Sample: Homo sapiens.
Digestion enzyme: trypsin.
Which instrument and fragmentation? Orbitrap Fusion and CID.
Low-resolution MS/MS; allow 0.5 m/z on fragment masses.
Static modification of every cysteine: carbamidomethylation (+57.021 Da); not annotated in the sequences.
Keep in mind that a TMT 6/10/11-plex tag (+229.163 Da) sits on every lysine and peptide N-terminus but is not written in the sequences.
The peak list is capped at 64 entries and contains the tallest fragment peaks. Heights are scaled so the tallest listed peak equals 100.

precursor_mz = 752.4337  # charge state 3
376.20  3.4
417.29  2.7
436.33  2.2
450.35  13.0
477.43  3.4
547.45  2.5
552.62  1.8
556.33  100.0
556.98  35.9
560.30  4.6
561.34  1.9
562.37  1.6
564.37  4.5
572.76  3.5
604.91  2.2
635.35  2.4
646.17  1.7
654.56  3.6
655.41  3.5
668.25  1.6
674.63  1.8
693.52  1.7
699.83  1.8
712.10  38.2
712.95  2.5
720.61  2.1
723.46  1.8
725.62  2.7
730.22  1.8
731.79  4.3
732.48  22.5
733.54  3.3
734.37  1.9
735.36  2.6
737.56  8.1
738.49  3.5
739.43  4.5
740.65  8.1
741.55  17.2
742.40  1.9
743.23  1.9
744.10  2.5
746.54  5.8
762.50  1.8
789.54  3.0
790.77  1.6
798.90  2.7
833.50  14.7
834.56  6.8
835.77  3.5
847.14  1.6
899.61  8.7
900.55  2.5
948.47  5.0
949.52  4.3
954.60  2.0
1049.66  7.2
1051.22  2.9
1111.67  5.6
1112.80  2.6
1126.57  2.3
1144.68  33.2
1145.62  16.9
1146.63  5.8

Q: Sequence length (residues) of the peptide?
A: A total of 15 residues.

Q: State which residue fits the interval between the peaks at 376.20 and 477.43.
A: The spacing comes out at 101.23. That corresponds to threonine (T), residue mass 101.05.

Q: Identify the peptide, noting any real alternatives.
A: KSPQPDPVDTPASTK
How sure: 99%
Not ruled out: none

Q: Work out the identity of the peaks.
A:
y1: 376.20
y6++: 417.29
b4++: 450.35
y2: 477.43
b6++: 556.33
y3: 564.37
y9++: 572.76
b7++: 604.91
y4: 635.35
b8++: 654.56
b9++: 712.10
y5: 732.48
y5 iso1: 733.54
y6: 833.50
y6 iso1: 834.56
b4: 899.61
b4 iso1: 900.55
y7: 948.47
b6: 1111.67
b6 iso1: 1112.80
y9: 1144.68
y9 iso1: 1145.62

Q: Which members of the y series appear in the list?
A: y1, y2, y3, y4, y5, y6, y7 and y9.

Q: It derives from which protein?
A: Proliferation marker protein Ki-67 (MKI67, P46013), residues 2343 to 2357.